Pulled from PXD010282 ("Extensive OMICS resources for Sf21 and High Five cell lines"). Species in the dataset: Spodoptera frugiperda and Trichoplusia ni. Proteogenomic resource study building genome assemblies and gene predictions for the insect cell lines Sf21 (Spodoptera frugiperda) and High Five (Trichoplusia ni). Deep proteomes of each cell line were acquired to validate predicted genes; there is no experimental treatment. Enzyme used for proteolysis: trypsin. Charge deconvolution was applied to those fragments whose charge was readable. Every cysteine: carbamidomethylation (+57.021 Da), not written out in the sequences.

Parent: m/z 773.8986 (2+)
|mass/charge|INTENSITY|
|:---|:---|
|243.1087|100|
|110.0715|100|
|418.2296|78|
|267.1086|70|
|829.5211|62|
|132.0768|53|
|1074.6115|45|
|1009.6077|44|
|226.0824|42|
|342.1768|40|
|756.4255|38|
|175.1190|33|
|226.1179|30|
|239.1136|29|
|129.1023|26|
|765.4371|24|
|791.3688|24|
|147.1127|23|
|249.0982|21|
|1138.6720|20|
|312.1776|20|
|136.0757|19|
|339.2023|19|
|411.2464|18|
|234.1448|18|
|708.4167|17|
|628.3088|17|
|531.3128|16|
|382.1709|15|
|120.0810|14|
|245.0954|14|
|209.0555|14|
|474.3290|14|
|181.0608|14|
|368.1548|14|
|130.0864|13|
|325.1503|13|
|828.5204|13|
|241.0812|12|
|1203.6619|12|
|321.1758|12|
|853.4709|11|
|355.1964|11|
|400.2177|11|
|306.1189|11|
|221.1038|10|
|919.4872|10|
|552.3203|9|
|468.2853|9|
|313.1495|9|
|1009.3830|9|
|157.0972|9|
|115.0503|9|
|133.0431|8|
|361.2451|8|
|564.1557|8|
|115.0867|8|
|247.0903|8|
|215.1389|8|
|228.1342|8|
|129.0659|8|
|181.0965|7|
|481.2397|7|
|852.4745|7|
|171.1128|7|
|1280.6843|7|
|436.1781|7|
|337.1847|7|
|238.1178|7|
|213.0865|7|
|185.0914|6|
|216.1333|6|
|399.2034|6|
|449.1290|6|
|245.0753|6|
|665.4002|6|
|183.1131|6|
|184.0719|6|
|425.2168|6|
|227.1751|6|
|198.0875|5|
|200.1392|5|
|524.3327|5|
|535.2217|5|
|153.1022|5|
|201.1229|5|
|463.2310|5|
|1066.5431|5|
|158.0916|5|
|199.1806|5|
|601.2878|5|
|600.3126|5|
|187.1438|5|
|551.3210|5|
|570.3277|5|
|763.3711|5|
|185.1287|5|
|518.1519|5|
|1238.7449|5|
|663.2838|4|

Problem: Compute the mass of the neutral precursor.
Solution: M = (m/z − 1.00728) × 2 = 1545.783 Da.

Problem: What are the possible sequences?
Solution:
1. HETLFYPQLPSSK [confident]

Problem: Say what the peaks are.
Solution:
110.07: imm. H
120.08: imm. F
129.10: y1-H2O
130.09: y1-NH3
136.08: imm. Y
147.11: y1
216.13: y2-H2O
234.14: y2
239.11: a2
249.10: b2-H2O
267.11: b2
321.18: y3
339.20: internal-PQL
368.15: b3
400.22: y4-H2O
418.23: y4
463.23: b4-H2O
481.24: b4
531.31: y5
600.31: a5
628.31: b5
756.43: y7
763.37: a6
791.37: b6
919.49: y8
1280.68: y11

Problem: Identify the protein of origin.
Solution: SFRICE_033007 (SFRICE_033007, A0A2H1WCN3, Spodoptera frugiperda), residues 271 to 283; the same sequence is also encoded elsewhere (other genes: 1).

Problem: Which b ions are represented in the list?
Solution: b2, b3, b4, b5 and b6.

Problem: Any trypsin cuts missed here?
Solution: It has none.